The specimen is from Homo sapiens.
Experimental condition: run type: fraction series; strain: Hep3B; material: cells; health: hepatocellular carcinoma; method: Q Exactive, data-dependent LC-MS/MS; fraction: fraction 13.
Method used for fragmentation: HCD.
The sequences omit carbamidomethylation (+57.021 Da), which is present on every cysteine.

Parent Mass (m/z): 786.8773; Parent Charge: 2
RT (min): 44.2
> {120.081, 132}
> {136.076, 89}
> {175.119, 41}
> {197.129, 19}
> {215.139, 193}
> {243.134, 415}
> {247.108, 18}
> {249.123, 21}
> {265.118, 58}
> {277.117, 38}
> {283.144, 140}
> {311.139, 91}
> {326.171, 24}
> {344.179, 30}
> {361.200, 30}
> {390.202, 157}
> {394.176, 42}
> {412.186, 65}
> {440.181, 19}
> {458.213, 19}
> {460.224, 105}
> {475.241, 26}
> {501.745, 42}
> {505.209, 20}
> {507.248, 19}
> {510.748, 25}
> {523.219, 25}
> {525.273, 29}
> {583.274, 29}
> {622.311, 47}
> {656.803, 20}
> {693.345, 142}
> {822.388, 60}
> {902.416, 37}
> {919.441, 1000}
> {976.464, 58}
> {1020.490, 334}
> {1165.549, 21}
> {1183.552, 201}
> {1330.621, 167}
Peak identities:
175.119  y1 +R
361.200  y2 +W
475.241  y3 +N
622.311  y4 +F
693.345  y5 +A
822.388  y6 +E
919.441  y7 +P
460.224  y7^2
1020.490  y8 +T
510.748  y8^2
1183.552  y9 +Y
1330.621  y10 +F
243.134  b2 +LE
390.202  b3 +F
458.213  y3-NH3
902.416  y7-NH3
501.745  y8-H2O^2
1165.549  y9-H2O
583.274  y9-H2O^2
656.803  y10-H2O^2
215.139  a2
247.108  internal-YT-H2O
249.123  internal-EF-CO
265.118  internal-YT
277.117  internal-EF
283.144  internal-FY-CO
311.139  internal-FY
394.176  internal-FYT-H2O
412.186  internal-FYT
440.181  internal-EFY
120.081  imm. F
136.076  imm. Y
Putative peptide: LEFYTPEAFNWR
How sure: very strong
Molecular formula: C76H101N17O20
Calculated monoisotopic mass: 1571.7409 Da
Precursor error: -0.5 ppm
Protein's organism: Homo sapiens
Observed mass: 1571.740 Da
Order not fixed by the main ion series: L1-E2